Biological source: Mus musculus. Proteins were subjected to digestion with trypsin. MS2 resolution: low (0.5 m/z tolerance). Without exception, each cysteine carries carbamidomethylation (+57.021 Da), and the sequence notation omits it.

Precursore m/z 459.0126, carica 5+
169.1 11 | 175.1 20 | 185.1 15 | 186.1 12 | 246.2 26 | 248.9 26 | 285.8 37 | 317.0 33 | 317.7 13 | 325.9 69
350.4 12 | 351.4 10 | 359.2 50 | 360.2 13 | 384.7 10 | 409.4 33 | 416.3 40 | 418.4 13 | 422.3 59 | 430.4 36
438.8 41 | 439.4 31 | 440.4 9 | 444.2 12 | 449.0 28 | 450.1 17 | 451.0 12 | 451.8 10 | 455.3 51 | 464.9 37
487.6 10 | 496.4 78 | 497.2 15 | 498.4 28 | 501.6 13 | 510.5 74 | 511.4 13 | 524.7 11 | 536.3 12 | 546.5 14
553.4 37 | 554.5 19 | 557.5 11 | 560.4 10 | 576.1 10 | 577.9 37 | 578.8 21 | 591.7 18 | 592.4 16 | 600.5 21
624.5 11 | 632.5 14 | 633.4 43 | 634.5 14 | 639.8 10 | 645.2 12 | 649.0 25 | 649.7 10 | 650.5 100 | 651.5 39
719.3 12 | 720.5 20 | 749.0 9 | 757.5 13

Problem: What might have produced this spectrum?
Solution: REREQCCYNCGKPGHLAR
Reliability: 99%

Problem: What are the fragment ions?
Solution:
* 650.5 = y6
* 496.4 = y4
* 510.5 = b7++
* 325.9 = y6++
* 359.2 = y3
* 651.5 = y6 M+1
* 553.4 = y5
* 430.4 = b6++
* 498.4 = y9++
* 246.2 = y2
* 649.0 = b9++
* 175.1 = y1
* 497.2 = y4 M+1
* 360.2 = y3 M+1
* 757.5 = b11++
* 350.4 = b5++
* 536.3 = y5-NH3